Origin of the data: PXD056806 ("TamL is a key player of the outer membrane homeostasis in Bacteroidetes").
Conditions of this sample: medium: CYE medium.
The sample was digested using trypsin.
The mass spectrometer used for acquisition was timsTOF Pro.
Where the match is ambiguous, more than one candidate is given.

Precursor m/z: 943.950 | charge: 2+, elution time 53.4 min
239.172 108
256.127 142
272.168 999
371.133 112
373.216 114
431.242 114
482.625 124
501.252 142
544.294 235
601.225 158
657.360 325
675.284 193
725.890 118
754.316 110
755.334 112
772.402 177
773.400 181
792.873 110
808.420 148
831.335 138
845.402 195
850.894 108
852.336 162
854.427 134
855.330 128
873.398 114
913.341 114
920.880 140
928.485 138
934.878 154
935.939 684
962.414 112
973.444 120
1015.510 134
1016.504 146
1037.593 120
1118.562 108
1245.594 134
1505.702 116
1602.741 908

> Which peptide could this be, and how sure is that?
GLNPEMETSGVDINGTPR
Estimated confidence: 0.99
Runners-up: none

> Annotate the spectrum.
{"272.168": "y(2) +PR", "373.216": "y(3) +T", "544.294": "y(5) +NG", "657.360": "y(6) +I", "772.402": "y(7) +D", "928.485": "y(9) +GV", "1015.510": "y(10) +S", "1245.594": "y(12) +ET", "1505.702": "y(14) +EM", "1602.741": "y(15) +P", "854.427": "y(8)-NH3", "792.873": "y(15)-H2O++", "754.316": "b(7)-NH3", "256.127": "int. GTP", "1016.504": "y(10) iso1"}

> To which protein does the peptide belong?
TonB-linked outer membrane protein, SusC/RagA family (SAMN05444388_11366, A0A1M5UA12), residues 1006 to 1023.

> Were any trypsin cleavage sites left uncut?
No, none.

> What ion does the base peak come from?
The peak at m/z 272.168 is y(2): the last 2 residues (PR), charge 1+.